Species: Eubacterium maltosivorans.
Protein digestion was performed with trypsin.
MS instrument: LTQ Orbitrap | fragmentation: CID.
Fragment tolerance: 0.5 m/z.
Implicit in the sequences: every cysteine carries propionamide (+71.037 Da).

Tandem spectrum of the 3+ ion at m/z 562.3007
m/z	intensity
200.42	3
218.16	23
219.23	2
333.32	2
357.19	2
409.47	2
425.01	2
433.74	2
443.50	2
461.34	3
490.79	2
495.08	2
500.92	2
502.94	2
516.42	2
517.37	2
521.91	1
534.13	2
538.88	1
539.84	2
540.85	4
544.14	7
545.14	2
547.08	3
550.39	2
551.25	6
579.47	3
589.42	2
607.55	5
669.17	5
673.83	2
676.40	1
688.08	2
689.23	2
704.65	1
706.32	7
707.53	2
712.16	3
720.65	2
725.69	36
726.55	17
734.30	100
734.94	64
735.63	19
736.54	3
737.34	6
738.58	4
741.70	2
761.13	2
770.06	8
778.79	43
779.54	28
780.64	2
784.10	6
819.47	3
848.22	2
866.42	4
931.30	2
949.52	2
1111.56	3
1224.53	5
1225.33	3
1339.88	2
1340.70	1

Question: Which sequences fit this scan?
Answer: KSFEDVLEYLKDAK, 99%

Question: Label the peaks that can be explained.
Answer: 218.16 y(2), 461.34 y(4), 737.34 y(6), 866.42 y(7), 433.74 y(7) 2+, 735.63 y(12) 2+, 778.79 y(13) 2+, 706.32 b(6), 819.47 b(7), 1111.56 b(9), 1224.53 b(10), 734.30 b(12) 2+, 1225.33 b(10) 13C

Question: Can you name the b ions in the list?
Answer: b6, b7, b9, b10 and b12.

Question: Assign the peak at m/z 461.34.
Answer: m/z 461.34 is assigned as y(4), that is, the last 4 residues (KDAK), charge 1+.